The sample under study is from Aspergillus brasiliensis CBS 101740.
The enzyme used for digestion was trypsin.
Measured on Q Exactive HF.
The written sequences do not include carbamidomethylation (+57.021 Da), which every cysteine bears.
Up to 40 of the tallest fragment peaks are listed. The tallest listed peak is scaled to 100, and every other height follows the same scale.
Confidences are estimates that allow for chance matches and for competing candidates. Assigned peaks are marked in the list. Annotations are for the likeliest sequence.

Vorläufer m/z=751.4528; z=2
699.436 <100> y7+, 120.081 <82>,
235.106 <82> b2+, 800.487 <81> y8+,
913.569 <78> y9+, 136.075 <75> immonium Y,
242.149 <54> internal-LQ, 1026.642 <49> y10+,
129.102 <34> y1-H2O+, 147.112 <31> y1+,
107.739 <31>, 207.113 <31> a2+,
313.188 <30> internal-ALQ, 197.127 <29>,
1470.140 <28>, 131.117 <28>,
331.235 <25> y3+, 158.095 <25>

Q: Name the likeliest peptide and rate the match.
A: YALQLLTPASILAK
Match confidence: 99%

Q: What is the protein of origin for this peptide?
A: RuvB-like helicase (ASPBRDRAFT_30720, A0A1L9UH03), residues 406 to 419.

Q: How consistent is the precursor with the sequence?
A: A theoretical m/z of 751.4531 puts the error at -0.3 ppm.

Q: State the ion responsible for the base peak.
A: m/z 699.436 corresponds to y7+, i.e. the last 7 residues (PASILAK), charge 1+.

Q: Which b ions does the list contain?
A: b2.